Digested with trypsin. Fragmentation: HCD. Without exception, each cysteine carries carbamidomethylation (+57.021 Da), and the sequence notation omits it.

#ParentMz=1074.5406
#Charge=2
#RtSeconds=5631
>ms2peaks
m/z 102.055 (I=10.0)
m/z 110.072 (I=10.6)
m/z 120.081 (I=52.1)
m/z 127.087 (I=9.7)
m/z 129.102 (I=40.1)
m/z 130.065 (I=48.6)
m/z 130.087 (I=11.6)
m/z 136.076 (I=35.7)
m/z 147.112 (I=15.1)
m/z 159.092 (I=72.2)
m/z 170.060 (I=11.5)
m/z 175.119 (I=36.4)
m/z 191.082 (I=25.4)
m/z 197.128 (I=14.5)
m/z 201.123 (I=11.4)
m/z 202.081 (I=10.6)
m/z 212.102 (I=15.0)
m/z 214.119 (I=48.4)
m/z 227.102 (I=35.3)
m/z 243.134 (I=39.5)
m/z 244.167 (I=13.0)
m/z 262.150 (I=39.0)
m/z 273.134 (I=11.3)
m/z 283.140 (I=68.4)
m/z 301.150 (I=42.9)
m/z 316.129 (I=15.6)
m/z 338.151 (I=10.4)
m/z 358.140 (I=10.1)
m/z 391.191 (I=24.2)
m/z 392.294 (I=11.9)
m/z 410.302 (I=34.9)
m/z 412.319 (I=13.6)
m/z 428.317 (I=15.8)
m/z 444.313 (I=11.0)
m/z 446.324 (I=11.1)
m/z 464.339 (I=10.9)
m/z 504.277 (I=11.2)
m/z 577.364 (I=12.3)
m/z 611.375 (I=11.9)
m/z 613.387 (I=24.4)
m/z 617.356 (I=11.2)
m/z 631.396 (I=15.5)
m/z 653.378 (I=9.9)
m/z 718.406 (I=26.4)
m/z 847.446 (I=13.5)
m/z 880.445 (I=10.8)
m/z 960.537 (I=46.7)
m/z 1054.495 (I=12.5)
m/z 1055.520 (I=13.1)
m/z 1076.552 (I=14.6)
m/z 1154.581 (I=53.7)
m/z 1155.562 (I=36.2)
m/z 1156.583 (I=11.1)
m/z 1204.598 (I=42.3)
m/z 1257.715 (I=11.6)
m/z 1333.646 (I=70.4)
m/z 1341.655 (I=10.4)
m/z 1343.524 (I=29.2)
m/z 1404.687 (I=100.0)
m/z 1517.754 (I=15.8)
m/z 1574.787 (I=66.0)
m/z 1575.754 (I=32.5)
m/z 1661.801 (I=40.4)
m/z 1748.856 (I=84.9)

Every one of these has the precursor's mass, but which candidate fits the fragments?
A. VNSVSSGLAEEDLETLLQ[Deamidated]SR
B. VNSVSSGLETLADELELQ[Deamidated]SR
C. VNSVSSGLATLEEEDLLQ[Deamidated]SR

A, peptide VNSVSSGLAEEDLETLLQ[Deamidated]SR. Looking at matched b and y ions, we get 17 for A, 11 for B and 13 for C.

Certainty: 0.99
Labelled peaks:
m/z 102.055: imm(E)
m/z 175.119: y_1
m/z 202.081: int. NS
m/z 214.119: b_2
m/z 243.134: int. LE
m/z 262.150: y_2
m/z 283.140: b_3-H2O
m/z 301.150: b_3
m/z 391.191: y_3
m/z 504.277: y_4
m/z 617.356: y_5
m/z 718.406: y_6
m/z 847.446: y_7
m/z 960.537: y_8
m/z 1055.520: b_11-H2O
m/z 1204.598: y_10
m/z 1333.646: y_11
m/z 1404.687: y_12
m/z 1517.754: y_13
m/z 1574.787: y_14
m/z 1661.801: y_15
m/z 1748.856: y_16